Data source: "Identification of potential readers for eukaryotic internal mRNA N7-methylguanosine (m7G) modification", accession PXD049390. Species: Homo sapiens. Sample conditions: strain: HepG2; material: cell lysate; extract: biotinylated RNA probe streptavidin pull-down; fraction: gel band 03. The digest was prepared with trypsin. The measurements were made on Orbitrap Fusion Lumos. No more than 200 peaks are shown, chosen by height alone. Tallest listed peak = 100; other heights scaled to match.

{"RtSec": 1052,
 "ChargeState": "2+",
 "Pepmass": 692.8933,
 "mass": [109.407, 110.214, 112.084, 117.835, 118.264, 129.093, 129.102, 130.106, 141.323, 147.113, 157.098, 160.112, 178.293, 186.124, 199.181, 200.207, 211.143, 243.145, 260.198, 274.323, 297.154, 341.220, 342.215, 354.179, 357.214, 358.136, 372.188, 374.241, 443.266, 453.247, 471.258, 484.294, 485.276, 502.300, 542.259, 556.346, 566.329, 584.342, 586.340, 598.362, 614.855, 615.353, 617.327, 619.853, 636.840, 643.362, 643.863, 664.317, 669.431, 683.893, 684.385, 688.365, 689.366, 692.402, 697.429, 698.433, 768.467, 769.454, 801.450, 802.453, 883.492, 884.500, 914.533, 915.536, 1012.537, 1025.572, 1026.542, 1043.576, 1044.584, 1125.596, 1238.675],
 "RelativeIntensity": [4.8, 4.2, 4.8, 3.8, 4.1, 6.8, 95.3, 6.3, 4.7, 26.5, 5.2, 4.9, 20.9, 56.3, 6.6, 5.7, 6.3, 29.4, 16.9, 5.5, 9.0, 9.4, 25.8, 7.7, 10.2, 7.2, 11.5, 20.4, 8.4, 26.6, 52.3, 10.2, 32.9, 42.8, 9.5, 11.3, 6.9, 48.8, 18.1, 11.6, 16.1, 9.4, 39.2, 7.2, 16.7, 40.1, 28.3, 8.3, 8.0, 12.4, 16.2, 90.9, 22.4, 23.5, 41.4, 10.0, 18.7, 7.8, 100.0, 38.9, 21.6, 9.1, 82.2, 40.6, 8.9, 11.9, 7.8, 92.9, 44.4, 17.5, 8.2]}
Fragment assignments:
mz,ion
147.113,y1 +K
260.198,y2 +L
374.241,y3 +N
502.300,y4 +Q
617.327,y5 +D
688.365,y6 +A
801.450,y7 +L
914.533,y8 +L
1043.576,y9 +E
586.340,y10++ +K
614.855,y11++ +G
643.362,y12++ +G
157.098,b2 +VG
342.215,b4 +GK
471.258,b5 +E
584.342,b6 +L
697.429,b7 +L
768.467,b8 +A
883.492,b9 +D
1125.596,b11 +QN
1238.675,b12 +L
357.214,y3-NH3
484.294,y4-H2O
485.276,y4-NH3
1025.572,y9-H2O
1026.542,y9-NH3
453.247,b5-H2O
566.329,b6-H2O
129.102,a2
186.124,a3
443.266,a5
556.346,a6
669.431,a7
683.893,parent-H2O++
684.385,parent-NH3++
243.145,int GGK
358.136,int DQN
372.188,int GGKE
130.106,a2 13C
615.353,y11++ 13C
643.863,y12++ 13C
689.366,y6 13C
698.433,b7 13C
802.453,y7 13C
884.500,b9 13C
915.536,y8 13C
1044.584,y9 13C
Matches:
#1 VGGKELLADQNLK | secure
Molecular formula: C60H105N17O20; Monoisotopic mass: 1383.7722 Da; Mass error: -0.1 ppm; Bonds covered: 12 of 12; From protein: Ribosomal RNA processing protein 1 homolog B (RRP1B, Q14684); Protein positions: 179-191; Organism: Homo sapiens; Observed mass: 1383.772 Da